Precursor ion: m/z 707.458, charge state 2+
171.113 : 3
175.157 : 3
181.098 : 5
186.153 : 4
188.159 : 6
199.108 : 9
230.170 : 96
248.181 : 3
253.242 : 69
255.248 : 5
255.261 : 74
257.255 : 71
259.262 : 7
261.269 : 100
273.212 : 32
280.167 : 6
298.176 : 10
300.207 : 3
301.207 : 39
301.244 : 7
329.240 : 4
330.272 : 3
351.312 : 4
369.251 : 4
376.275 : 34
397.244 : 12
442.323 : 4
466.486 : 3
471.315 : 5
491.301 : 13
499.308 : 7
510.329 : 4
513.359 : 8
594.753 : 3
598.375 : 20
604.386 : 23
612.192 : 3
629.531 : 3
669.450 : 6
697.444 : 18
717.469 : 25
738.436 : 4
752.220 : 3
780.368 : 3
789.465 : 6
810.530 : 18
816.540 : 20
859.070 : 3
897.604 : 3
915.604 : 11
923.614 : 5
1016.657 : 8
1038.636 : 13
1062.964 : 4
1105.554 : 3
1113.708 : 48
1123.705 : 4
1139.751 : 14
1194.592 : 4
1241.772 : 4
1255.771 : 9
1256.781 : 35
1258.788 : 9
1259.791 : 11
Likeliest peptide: (+229.16)-APTVVLLDK(+229.16) (prob. 99%)
Modified residues: a TMT 6/10/11-plex tag on the N-terminus and a TMT 6/10/11-plex tag on K9 | Theoretical neutral mass: 1412.9008 Da | Share of listed intensity explained: 48% | Bond coverage: 8 of 8 | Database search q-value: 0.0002 | Protein: Uncharacterized protein (MGAL_10B071818, A0A8B6D982) | Residues: 55-63 | Species: Mytilus galloprovincialis | Order taken from the database: none
Assignments:
171.113 : 3 "unassigned"
175.157 : 3 "unassigned"
181.098 : 5 "unassigned"
186.153 : 4 "unassigned"
188.159 : 6 "unassigned"
199.108 : 9 "unassigned"
230.170 : 96 "intact tag"
248.181 : 3 "unassigned"
253.242 : 69 "unassigned"
255.248 : 5 "unassigned"
255.261 : 74 "unassigned"
257.255 : 71 "unassigned"
259.262 : 7 "unassigned"
261.269 : 100 "unassigned"
273.212 : 32 "a1"
280.167 : 6 "internal PTV-H2O"
298.176 : 10 "internal PTV"
300.207 : 3 "unassigned"
301.207 : 39 "b1"
301.244 : 7 "unassigned"
329.240 : 4 "unassigned"
330.272 : 3 "unassigned"
351.312 : 4 "unassigned"
369.251 : 4 "unassigned"
376.275 : 34 "y1"
397.244 : 12 "internal PTVV"
442.323 : 4 "unassigned"
466.486 : 3 "unassigned"
471.315 : 5 "a3"
491.301 : 13 "y2"
499.308 : 7 "b3"
510.329 : 4 "internal PTVVL"
513.359 : 8 "unassigned"
594.753 : 3 "unassigned"
598.375 : 20 "b4"
604.386 : 23 "y3"
612.192 : 3 "unassigned"
629.531 : 3 "unassigned"
669.450 : 6 "a5"
697.444 : 18 "b5"
717.469 : 25 "y4"
738.436 : 4 "unassigned"
752.220 : 3 "unassigned"
780.368 : 3 "unassigned"
789.465 : 6 "unassigned"
810.530 : 18 "b6"
816.540 : 20 "y5"
859.070 : 3 "unassigned"
897.604 : 3 "y6-H2O"
915.604 : 11 "y6"
923.614 : 5 "b7"
1016.657 : 8 "y7"
1038.636 : 13 "b8"
1062.964 : 4 "unassigned"
1105.554 : 3 "unassigned"
1113.708 : 48 "y8"
1123.705 : 4 "unassigned"
1139.751 : 14 "unassigned"
1194.592 : 4 "unassigned"
1241.772 : 4 "unassigned"
1255.771 : 9 "unassigned"
1256.781 : 35 "unassigned"
1258.788 : 9 "unassigned"
1259.791 : 11 "unassigned"

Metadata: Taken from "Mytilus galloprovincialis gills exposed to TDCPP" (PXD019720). The sample was sourced from Mytilus galloprovincialis. The sample: run type: fraction series; material: gills; mixed conditions: control, solvent control (acetone) and TDCPP 10 µg/L at 7 and 28 days; extract: high pH reversed-phase peptide fraction; fraction: fraction 6. Protein digestion was performed with trypsin. These spectra were measured on LTQ Orbitrap Elite.